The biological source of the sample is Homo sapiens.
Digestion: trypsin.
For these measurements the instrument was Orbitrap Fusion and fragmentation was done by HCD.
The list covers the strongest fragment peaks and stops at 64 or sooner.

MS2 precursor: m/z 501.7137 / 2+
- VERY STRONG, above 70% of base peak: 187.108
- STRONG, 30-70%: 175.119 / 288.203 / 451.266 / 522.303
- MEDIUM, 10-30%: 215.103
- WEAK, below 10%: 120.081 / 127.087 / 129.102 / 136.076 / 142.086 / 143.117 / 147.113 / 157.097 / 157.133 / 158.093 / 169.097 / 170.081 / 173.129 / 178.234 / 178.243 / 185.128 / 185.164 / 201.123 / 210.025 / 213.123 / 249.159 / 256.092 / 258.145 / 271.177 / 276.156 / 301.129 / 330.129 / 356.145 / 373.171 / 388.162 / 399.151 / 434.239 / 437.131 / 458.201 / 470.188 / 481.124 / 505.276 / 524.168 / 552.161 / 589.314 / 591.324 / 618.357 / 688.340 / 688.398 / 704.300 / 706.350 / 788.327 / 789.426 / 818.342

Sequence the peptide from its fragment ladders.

A precursor at m/z 501.7137 with charge 2+ means a neutral mass of 1001.413 Da.

y series, reading in from the C-terminus, initial value water plus a proton (19.018):
y1 175.119: +156.101 = R
y2 288.203: +113.084 = L/I
y3 451.266: +163.063 = Y
y4 522.303: +71.037 = A
y 788.327: +266.024 = an unread stretch
Step from the final y ion to the whole peptide (MH+): 214.09 = a gap that fits D + V (order open)

From a start of one proton (1.007), the b ions read from the N-terminal end:
b2 215.103: +214.096 = a gap that fits D + V (order open)
b3 330.129: +115.026 = D
b4 481.124: +150.995 = C(+47.98)
b5 552.161: +71.037 = A
Subtracting water and the last b ion from MH+: 432.25 = an unread stretch

Sequence with mass gaps: (214.096 Da)DC[+47.9847]AYLR. L = Leu or Ile.

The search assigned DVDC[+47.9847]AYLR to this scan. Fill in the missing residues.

DV weighs 214.095, for the gap of 214.096.
Its calculated mass is 1001.412 Da, and the precursor gives 1001.413.

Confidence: 90%
Peak assignments: 175.12 = y1; 288.20 = y2; 451.27 = y3; 522.30 = y4; 788.33 = y6; 215.10 = b2; 330.13 = b3; 481.12 = b4; 552.16 = b5; 158.09 = y1-17; 271.18 = y2-17; 434.24 = y3-17; 505.28 = y4-17; 187.11 = a2; 524.17 = a5; 437.13 = VDC[+47.9847]A internal; 136.08 = imm Y